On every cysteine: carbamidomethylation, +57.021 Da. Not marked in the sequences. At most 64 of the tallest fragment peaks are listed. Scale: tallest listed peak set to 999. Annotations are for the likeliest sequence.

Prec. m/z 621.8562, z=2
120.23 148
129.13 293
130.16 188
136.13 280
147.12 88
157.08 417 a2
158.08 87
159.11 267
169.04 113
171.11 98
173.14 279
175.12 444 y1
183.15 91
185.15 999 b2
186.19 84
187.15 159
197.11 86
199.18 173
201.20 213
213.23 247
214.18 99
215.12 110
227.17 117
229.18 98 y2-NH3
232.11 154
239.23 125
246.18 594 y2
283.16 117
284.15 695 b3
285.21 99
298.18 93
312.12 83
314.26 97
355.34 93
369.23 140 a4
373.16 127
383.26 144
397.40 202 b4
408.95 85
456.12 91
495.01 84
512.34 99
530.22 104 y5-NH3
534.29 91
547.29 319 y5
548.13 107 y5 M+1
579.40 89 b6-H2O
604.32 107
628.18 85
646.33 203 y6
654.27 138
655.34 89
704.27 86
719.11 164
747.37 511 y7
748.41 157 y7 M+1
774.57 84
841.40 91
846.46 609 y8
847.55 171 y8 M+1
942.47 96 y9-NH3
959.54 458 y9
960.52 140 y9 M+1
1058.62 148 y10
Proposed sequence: ALVIVTVGEDAR
Confidence: 0.99
Other possibilities: -
Molecular formula: C54H95N15O18
Error: -0.1 ppm
Share of listed intensity explained: 54%
Order not shown by the fragments: A1-L2, G8-D10

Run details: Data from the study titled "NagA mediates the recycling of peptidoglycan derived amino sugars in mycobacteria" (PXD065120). Sample: Mycolicibacterium smegmatis. Sample conditions: material: whole cells; medium: Middlebrook 7H9; time: mid-exponential phase (OD600 0.8); genotype: wild type. Digest: trypsin. The mass spectrometer was Orbitrap Fusion. Fragment m/z values are accurate only to about 0.5.